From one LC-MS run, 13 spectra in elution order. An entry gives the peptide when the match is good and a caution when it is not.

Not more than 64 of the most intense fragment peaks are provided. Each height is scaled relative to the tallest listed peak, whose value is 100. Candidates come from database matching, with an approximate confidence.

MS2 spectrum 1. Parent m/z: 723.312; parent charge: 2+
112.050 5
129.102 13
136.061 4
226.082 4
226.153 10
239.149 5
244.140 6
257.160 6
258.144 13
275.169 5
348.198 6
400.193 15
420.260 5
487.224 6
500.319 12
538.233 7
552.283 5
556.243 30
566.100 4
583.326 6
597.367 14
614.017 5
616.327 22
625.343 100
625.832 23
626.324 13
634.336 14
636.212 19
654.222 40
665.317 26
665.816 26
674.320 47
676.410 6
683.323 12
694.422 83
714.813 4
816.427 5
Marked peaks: 694.422 y6 | 674.320 p-H3PO4++ | 654.222 b6-H3PO4 | 400.193 b4-H3PO4 | 597.367 y5 | 129.102 y1-H2O | 258.144 y2-NH3 | 500.319 y4 | 244.140 b2 | 487.224 b5-H3PO4 | 257.160 y2-H2O | 275.169 y2 | 420.260 PPPK internal
Peptide call: SRSS[+79.9663]SS[+79.9663]PPPKQK
Assignment confidence: tentative
Not ruled out: SRS[+79.9663]SSS[+79.9663]PPPKQK (speculative); SRSSS[+79.9663]S[+79.9663]PPPKQK (speculative)
The peaks do not settle the modification site.

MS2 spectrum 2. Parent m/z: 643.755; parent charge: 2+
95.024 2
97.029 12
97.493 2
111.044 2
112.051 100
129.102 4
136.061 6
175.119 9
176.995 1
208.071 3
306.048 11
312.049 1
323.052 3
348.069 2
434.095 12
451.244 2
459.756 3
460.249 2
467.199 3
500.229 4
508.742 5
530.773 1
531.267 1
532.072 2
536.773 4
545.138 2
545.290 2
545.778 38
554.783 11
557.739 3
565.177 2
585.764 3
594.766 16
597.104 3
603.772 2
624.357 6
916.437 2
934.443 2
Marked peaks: 594.766 p-H3PO4++ | 175.119 y1 | 624.357 y5 | 508.742 y8-H3PO4++ | 557.739 y8++ | 565.177 b5-H3PO4
Peptide call: GDS[+79.9663]RS[+79.9663]PSHKR
Assignment confidence: good
Elemental formula: C44H77N19O22P2 | Order not shown by the fragments: G1-D2, S3-S5, P6-K9

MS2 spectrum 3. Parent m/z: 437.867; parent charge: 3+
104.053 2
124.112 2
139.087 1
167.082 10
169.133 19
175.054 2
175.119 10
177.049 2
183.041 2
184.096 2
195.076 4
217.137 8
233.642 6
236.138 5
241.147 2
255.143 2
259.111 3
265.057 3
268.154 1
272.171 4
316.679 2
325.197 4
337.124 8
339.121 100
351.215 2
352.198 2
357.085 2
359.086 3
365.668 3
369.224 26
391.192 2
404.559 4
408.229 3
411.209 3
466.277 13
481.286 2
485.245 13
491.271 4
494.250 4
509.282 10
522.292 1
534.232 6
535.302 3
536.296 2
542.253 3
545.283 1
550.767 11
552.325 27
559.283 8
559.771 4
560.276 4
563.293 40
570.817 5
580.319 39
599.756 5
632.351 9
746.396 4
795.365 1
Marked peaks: 485.245 y9-H3PO4++ | 550.767 y10-H3PO4++ | 175.119 y1 | 217.137 a2 | 559.283 y5 | 534.232 y9++ | 599.756 y10++ | 542.253 y5-NH3 | 104.053 imm. M | 391.192 y3
Peptide call: LMGQRS[+79.9663]PASER
Assignment confidence: good
Elemental formula: C49H87N18O20PS | Order not shown by the fragments: G3-S6, P7-A8, S9-E10

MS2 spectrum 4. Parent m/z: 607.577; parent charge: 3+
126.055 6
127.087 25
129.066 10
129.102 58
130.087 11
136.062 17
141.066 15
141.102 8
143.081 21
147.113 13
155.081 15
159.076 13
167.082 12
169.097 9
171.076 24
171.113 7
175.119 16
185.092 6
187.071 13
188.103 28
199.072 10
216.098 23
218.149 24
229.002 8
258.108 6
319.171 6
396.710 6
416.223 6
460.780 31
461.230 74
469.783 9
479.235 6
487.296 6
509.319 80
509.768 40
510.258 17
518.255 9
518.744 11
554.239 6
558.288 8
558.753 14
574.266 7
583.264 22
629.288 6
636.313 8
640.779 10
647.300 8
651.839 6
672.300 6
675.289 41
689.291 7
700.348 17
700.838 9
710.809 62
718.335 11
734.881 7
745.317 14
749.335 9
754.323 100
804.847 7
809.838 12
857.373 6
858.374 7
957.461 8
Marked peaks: 754.323 y14-H3PO4++ | 461.230 y8++ | 710.809 y13-H3PO4++ | 675.289 y12-H3PO4++ | 188.103 a2 | 216.098 b2 | 583.264 y10++ | 175.119 y1 | 518.744 y9++ | 640.779 y11++ | 199.072 b2-NH3 | 636.313 y6 | 804.847 y15-H3PO4++ | 574.266 y10-H2O++ | 396.710 y7++ | 319.171 y3
Peptide call: NTSAS[+79.9663]DEDERMSVGSR
Assignment confidence: firm
Elemental formula: C65H110N23O34PS | Order not shown by the fragments: N1-T2, S3-S5, M11-V13, G14-S15

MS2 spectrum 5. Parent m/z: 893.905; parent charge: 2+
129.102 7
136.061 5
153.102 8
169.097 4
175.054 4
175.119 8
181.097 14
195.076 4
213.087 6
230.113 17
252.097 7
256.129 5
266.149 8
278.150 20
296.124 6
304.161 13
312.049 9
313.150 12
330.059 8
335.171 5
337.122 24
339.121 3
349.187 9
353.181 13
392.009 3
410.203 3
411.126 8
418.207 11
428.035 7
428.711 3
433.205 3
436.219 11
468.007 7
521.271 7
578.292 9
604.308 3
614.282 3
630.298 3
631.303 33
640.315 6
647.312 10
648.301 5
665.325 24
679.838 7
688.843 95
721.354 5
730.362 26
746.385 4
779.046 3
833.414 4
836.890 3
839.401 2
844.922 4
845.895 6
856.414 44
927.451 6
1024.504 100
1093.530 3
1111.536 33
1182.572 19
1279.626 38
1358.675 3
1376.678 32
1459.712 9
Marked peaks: 1024.504 y9 | 688.843 y13++ | 856.414 y7 | 1279.626 y12 | 631.303 y5 | 1111.536 y10 | 1376.678 y13 | 730.362 y14-H3PO4++ | 665.325 b7-H3PO4 | 1182.572 y11 | 230.113 b2 | 304.161 y2 | 353.181 PPAS internal | 313.150 b3-H3PO4 | 1459.712 y14-H3PO4 | 578.292 b6-H3PO4 | 175.119 y1 | 411.126 b3 | 266.149 PPA internal | 679.838 y13-H2O++ | 521.271 PPASPA internal | 927.451 y8 | 213.087 b2-NH3 | 640.315 y12++ | 256.129 PAS internal | 833.414 b9-H3PO4 | 169.097 PA internal | 410.203 b4-H3PO4 | 433.205 y3 | 1093.530 y10-H2O | 1358.675 y13-H2O | 614.282 y5-NH3
Peptide call: TQT[+79.9663]PPASPAPQPTEER
Assignment confidence: firm
Elemental formula: C72H116N21O30P | Protein: Src substrate cortactin (CTTN, A0A1D5RDP4) | Residues: 415-430 | Order not shown by the fragments: T1-Q2, P10-Q11, P12-T13

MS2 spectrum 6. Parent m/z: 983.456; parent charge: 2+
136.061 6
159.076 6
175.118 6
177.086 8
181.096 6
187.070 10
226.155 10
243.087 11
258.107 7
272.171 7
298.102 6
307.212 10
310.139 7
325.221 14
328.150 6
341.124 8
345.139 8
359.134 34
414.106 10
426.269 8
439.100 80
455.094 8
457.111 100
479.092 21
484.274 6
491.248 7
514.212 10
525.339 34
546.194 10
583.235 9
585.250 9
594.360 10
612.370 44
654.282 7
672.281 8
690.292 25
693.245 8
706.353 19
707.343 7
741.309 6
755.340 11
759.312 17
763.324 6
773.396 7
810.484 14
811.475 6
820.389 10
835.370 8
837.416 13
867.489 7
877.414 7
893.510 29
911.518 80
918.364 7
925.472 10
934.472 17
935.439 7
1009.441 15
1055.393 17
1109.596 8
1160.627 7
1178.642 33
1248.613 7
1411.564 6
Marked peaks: 911.518 b9 | 612.370 b6 | 525.339 b5 | 1178.642 b12-H3PO4 | 893.510 b9-H2O | 690.292 y7 | 1055.393 y10 | 759.312 y8-H3PO4 | 934.472 p-H3PO4++ | 325.221 b3 | 307.212 b3-H2O | 226.155 b2 | 187.070 EG internal | 514.212 PTEGE internal | 594.360 b6-H2O | 585.250 PTEGEA internal | 345.139 y4-H2O | 426.269 b4 | 693.245 PTS[+79.9663]PTE internal | 672.281 y7-H2O | 177.086 y2 | 258.107 GEA internal | 310.139 PTE-H2O internal | 159.076 y2-H2O | 484.274 PVTVS internal | 328.150 PTE internal
Peptide call: KPVTVSPTTPTS[+79.9663]PTEGEAS
Assignment confidence: good
Not ruled out: KPVTVSPTTPT[+79.9663]SPTEGEAS (speculative)
The peaks do not settle the modification site.
Elemental formula: C80H133N20O35P | Order not shown by the fragments: K1-P2, P7-T9, P10-S12, P13-E17, A18-S19

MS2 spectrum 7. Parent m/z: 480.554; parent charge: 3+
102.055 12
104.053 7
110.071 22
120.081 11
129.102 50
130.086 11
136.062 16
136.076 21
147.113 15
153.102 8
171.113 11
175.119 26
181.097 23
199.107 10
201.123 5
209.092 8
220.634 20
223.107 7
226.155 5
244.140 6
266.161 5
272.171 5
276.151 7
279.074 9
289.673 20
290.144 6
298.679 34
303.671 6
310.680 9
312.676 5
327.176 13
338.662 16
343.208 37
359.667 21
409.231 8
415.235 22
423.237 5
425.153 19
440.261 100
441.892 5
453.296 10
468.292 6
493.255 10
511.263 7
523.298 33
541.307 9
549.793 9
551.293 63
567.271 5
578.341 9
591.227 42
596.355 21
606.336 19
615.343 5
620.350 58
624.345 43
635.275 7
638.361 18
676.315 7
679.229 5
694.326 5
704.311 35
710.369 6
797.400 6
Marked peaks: 440.261 y4 | 620.350 y6-H3PO4 | 624.345 b6-H3PO4 | 591.227 b5-H2O | 343.208 y3 | 704.311 b6-H2O | 523.298 y5-H3PO4 | 175.119 y1 | 359.667 y6++ | 220.634 y4++ | 425.153 b3 | 327.176 b3-H3PO4 | 310.680 y6-H3PO4++ | 279.074 T[+79.9663]P internal | 511.263 b5-H3PO4 | 244.140 b2 | 423.237 y4-NH3 | 201.123 SL internal | 312.676 b6-H3PO4++
Peptide call: SRT[+79.9663]PSLPT[+79.9663]PPAR
Assignment confidence: good
Not ruled out: S[+79.9663]RTPSLPT[+79.9663]PPAR (speculative)
The peaks do not settle the modification site.
Elemental formula: C55H96N18O23P2 | Protein: Microtubule-associated protein tau (MAPT, P57786) | Residues: 228-239 | Order not shown by the fragments: S1-R2, P4-L6, P7-T8, P10-A11

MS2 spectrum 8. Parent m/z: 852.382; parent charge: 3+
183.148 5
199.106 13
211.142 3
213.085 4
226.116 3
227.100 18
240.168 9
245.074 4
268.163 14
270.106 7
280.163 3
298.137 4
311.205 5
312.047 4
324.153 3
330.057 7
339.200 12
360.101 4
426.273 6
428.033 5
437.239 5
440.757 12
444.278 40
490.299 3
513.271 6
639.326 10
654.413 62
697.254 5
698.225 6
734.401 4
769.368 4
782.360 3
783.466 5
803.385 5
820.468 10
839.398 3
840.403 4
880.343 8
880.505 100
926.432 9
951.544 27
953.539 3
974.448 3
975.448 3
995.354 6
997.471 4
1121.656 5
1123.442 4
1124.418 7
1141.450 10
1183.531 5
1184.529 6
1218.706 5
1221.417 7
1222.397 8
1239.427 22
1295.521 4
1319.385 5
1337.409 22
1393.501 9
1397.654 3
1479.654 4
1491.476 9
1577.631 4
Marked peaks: 880.505 y8 | 654.413 y6 | 444.278 y4 | 951.544 y9 | 1239.427 b11-H3PO4 | 1337.409 b11 | 227.100 PE internal | 268.163 PGL internal | 199.106 PT internal | 440.757 y8++ | 339.200 PGLA internal | 1491.476 b13 | 1393.501 b13-H3PO4 | 880.343 b8-H3PO4 | 1222.397 b10 | 1124.418 b10-H3PO4 | 270.106 DPG internal | 995.354 b9-H3PO4 | 426.273 y4-H2O | 698.225 b6 | 783.466 y7 | 437.239 PEPL internal | 1121.656 y11 | 697.254 b13-H3PO4++ | 183.148 PL-CO internal | 1218.706 y12 | 1319.385 b11-H2O | 298.137 APE internal | 1577.631 b15-H3PO4 | 245.074 DE internal | 360.101 DED internal | 213.085 DP internal | 324.153 PEP internal | 211.142 PL internal
Peptide call: KGSS[+79.9663]EES[+79.9663]LDEDPGLAPEPLPTVK
Assignment confidence: tentative
Not ruled out: KGS[+79.9663]SEES[+79.9663]LDEDPGLAPEPLPTVK (tentative); KGS[+79.9663]S[+79.9663]EESLDEDPGLAPEPLPTVK (speculative)
The peaks do not settle the modification site.

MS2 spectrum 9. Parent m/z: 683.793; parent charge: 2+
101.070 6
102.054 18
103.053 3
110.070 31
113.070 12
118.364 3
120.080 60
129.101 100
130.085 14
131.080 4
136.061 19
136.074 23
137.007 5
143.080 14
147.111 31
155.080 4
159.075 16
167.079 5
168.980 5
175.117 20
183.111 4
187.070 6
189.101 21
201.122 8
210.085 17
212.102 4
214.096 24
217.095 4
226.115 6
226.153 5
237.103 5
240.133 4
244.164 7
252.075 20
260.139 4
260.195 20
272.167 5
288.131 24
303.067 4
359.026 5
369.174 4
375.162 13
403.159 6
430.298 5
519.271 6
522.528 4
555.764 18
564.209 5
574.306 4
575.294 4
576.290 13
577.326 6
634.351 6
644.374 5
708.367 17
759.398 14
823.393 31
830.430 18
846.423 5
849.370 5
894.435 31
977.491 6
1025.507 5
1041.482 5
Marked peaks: 129.101 y1-H2O | 120.080 imm. F | 823.393 y7 | 147.111 y1 | 894.435 y8 | 260.195 y2 | 830.430 y8-CH4SO | 555.764 y10-H3PO4++ | 708.367 y6 | 159.075 b2 | 130.085 y1-NH3 | 759.398 y7-CH4SO | 375.162 b4-H3PO4 | 577.326 y5 | 644.374 y6-CH4SO | 430.298 y4 | 131.080 a2
Peptide call: ASS[+79.9663]FADMM[+15.9949]GILK
Assignment confidence: good
Not ruled out: ASS[+79.9663]FADM[+15.9949]MGILK (speculative)
The peaks do not settle the modification site.
Elemental formula: C55H92N13O21PS2 | Order not shown by the fragments: A1-S2, S3-F4, G9-I10

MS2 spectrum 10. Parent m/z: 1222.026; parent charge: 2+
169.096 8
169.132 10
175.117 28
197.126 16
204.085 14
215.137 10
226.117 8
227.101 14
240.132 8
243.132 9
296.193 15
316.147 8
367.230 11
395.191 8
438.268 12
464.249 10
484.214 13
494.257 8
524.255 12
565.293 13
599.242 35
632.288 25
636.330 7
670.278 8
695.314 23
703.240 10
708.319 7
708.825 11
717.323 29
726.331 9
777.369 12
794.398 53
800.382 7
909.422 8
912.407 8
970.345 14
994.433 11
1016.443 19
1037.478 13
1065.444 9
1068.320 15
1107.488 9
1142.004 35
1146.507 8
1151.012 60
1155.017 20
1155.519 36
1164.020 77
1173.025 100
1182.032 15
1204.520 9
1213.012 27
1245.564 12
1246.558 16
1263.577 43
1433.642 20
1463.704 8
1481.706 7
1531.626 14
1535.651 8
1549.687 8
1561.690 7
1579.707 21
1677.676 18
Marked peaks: 1173.025 p-H3PO4++ | 794.398 y5 | 1263.577 y9 | 599.242 PAWED internal | 717.323 y11-H3PO4++ | 175.117 y1 | 1213.012 p-H2O++ | 632.288 y9++ | 1433.642 y11-H3PO4 | 1016.443 y16-H3PO4++ | 1246.558 y9-NH3 | 227.101 PE internal | 1531.626 y11 | 1037.478 y7 | 484.214 PAWE internal | 524.255 y3 | 1245.564 y9-H2O | 777.369 y5-NH3 | 215.137 a2 | 464.249 b5-H2O | 243.132 b2 | 1065.444 y16++ | 912.407 b8 | 909.422 y6 | 169.096 AP internal | 240.132 APA internal
Peptide call: ELAPAWEDTS[+79.9663]PEQDNRYWR
Assignment confidence: firm
Elemental formula: C104H148N29O38P | Order not shown by the fragments: E1-L2, P4-D8, T9-S10, P11-E12, N15-R16, Y17-W18

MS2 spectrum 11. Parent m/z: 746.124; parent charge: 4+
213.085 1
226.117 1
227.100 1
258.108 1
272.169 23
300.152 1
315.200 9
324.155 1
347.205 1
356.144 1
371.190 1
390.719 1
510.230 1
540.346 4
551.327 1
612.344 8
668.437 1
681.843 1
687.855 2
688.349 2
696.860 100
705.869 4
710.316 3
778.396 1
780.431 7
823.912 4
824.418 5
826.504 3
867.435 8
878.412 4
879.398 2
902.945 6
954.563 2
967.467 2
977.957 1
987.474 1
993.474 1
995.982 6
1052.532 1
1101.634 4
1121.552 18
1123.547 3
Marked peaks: 315.200 y3 | 612.344 b6-H3PO4 | 867.435 y16++ | 780.431 b8-H3PO4 | 902.945 y17++ | 995.982 y19++ | 824.418 y15++ isotope | 878.412 b8 | 823.912 y15++ | 1101.634 y10 | 540.346 y5 | 710.316 b6 | 826.504 y8 | 954.563 y9 | 967.467 y18++ | 987.474 y19-NH3++ | 258.108 GEA internal | 1052.532 y20++ | 371.190 ALGE internal | 300.152 LGE internal | 668.437 y6 | 551.327 y10++ | 390.719 b8-H3PO4++
Peptide call: AKS[+79.9663]PVFPALGEASSDDDLFQSAKPKPAK
Assignment confidence: good
Elemental formula: C130H206N33O45P | Order not shown by the fragments: A1-F6, P7-A8, S14-L18, S21-A22, P24-K25, P26-K28

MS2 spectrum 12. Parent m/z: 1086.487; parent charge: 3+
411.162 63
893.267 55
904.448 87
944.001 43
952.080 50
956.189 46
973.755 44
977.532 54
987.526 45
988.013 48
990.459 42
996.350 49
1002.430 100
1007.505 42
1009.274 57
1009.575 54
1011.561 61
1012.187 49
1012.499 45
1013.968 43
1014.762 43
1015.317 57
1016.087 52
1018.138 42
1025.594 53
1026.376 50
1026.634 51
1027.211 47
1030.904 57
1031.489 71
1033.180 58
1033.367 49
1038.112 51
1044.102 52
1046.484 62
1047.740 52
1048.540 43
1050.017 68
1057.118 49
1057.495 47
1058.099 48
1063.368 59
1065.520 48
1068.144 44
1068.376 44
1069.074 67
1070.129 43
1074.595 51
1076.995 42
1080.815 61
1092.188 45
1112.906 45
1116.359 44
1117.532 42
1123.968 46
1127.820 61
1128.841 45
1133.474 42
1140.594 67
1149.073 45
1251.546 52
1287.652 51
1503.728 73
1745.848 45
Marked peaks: 1002.430 y9 | 904.448 y9-H3PO4 | 1503.728 b13 | 1140.594 b10 | 411.162 y3 | 1011.561 b9 | 1080.815 p-NH3+++ | 1251.546 y12-H3PO4 | 1287.652 b11 | 1123.968 y19++ | 1745.848 b15 | 1133.474 y10
Peptide call: TPLVDRDLTEFSELEYSEMGSSFNVS[+79.9663]PK
Assignment confidence: fair
Not ruled out: TPLVDRDLTEFSELEYSEMGSS[+79.9663]FNVSPK (speculative); TPLVDRDLTEFSELEYSEMGS[+79.9663]SFNVSPK (speculative)
The peaks do not settle the modification site.

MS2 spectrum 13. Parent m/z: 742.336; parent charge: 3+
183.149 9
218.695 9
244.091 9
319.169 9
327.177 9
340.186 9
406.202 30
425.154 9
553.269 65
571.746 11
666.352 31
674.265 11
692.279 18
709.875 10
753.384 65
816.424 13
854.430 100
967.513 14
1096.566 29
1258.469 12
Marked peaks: 854.430 y8 | 553.269 y5 | 753.384 y7 | 666.352 y6 | 406.202 y4 | 1096.566 y10 | 967.513 y9 | 1258.469 b10 | 319.169 y3 | 327.177 b3-H3PO4 | 425.154 b3 | 340.186 PLE internal
Peptide call: SRT[+79.9663]PTS[+79.9663]PLEELTSLFSSGR
Assignment confidence: tentative
Not ruled out: S[+79.9663]RTPTS[+79.9663]PLEELTSLFSSGR (speculative); SRT[+79.9663]PT[+79.9663]SPLEELTSLFSSGR (speculative)
The peaks do not settle the modification site.
Protein: Neuronal tyrosine-phosphorylated phosphoinositide-3-kinase adaptor 2 (NYAP2, A0A1D5QY88) | Residues: 504-522

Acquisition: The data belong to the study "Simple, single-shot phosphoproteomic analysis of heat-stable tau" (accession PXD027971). Organisms in this study: Macaca mulatta and Rattus norvegicus. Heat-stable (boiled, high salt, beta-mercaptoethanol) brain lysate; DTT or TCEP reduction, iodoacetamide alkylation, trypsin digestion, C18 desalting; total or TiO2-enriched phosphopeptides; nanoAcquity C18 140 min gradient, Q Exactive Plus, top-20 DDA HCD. Digestion protease: trypsin.